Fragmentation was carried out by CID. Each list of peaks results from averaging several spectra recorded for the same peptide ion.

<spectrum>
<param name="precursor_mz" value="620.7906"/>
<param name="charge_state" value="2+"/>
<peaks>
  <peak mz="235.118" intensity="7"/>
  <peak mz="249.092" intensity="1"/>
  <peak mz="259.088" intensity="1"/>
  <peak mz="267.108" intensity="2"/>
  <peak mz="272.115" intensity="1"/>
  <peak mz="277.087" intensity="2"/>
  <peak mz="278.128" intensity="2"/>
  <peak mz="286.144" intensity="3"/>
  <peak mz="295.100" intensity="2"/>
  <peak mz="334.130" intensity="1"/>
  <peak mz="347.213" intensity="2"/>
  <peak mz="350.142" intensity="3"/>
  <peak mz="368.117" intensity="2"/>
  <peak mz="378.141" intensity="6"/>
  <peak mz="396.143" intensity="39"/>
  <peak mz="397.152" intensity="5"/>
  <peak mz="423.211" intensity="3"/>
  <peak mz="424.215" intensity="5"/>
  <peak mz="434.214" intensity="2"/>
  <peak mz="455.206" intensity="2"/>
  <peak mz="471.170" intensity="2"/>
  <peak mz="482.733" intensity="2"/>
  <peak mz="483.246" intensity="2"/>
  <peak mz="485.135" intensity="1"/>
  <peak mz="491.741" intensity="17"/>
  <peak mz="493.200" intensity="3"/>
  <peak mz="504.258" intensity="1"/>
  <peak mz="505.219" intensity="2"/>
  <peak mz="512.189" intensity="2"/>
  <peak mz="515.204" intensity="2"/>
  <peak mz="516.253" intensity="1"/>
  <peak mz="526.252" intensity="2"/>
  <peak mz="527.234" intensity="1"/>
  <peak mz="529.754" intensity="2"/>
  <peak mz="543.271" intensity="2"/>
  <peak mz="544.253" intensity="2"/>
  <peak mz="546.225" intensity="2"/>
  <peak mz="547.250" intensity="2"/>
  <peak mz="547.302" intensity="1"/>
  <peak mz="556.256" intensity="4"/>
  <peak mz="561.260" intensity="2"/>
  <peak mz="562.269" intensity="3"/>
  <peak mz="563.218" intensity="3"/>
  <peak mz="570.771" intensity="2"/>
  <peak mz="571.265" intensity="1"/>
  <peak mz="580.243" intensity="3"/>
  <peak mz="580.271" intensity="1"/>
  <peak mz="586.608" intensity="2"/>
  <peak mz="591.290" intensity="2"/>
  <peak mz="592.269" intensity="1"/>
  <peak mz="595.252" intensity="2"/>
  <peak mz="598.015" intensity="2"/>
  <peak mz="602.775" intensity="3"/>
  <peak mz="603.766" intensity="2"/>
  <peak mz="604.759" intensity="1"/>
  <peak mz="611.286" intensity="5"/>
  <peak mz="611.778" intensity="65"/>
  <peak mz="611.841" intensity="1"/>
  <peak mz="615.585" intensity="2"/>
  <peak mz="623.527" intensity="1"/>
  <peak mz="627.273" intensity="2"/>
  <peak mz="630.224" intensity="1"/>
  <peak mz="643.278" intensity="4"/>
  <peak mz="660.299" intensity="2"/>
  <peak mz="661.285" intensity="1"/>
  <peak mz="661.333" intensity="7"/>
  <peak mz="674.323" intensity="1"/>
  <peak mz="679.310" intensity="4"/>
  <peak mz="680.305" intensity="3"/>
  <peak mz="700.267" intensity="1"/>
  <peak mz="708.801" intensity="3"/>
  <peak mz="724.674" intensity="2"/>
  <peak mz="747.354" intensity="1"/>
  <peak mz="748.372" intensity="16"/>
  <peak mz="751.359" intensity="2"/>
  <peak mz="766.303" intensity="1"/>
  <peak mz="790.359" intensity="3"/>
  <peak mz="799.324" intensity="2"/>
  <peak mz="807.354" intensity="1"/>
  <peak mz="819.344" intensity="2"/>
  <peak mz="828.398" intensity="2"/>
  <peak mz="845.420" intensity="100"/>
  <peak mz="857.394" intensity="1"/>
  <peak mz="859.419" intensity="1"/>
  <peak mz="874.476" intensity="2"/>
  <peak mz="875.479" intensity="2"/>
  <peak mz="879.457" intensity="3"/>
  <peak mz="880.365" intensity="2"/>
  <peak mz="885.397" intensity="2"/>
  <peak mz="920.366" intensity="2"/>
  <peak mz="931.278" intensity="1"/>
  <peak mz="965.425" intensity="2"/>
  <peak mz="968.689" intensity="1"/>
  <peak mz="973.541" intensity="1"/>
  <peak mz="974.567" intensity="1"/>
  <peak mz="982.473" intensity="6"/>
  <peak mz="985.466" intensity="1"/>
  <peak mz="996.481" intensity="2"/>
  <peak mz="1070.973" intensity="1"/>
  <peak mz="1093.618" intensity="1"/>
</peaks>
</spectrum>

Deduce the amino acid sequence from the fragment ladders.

Taking the precursor at m/z 620.7906 with its charge of 2+, we get a neutral mass of 1239.567 Da.

Stepping through the y ions from the C-terminus, beginning from water plus a proton (19.018):
y 434.214: +415.196 = an unread stretch
y 562.269: +128.055 = Q
y 661.333: +99.064 = V
y 748.372: +87.039 = S
y 845.420: +97.048 = P
y 982.473: +137.053 = H
From the last y ion to the whole peptide (MH+): 258.10 = perhaps E + E

b ladder as read from the N-terminus, with a proton (1.007) as the base:
b2 259.088: +258.081 = perhaps E + E
b3 396.143: +137.055 = H
b4 493.200: +97.057 = P
b5 580.243: +87.043 = S
b6 679.310: +99.067 = V
b7 807.354: +128.044 = Q
Interval from the last b ion to the full peptide (MH+ less H2O): 415.21 = an unread stretch

Sequence with mass gaps: [258.081]HPSVQ[415.196].

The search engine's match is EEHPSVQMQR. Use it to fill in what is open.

The gap of 258.081 is EE, calculated 258.085.
The gap of 415.196 is MQR, calculated 415.200.
Its calculated mass is 1239.567 Da, and the precursor gives 1239.567.

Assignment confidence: 99%
Ions assigned: 434.21 y_3 | 562.27 y_4 | 661.33 y_5 | 748.37 y_6 | 845.42 y_7 | 423.21 y_7++ | 982.47 y_8 | 491.74 y_8++ | 556.26 y_9++ | 259.09 b_2 | 396.14 b_3 | 493.20 b_4 | 580.24 b_5 | 679.31 b_6 | 807.35 b_7 | 286.14 y_2-NH3 | 544.25 y_4-H2O | 828.40 y_7-NH3 | 965.43 y_8-NH3 | 482.73 y_8-H2O++ | 547.25 y_9-H2O++ | 378.14 b_3-H2O | 661.29 b_6-H2O | 920.37 b_8-H2O | 611.78 parent-H2O++ | 235.12 int. HP | 249.09 int. EH-H2O | 267.11 int. EH | 397.15 b_3 isotope | 680.31 b_6 isotope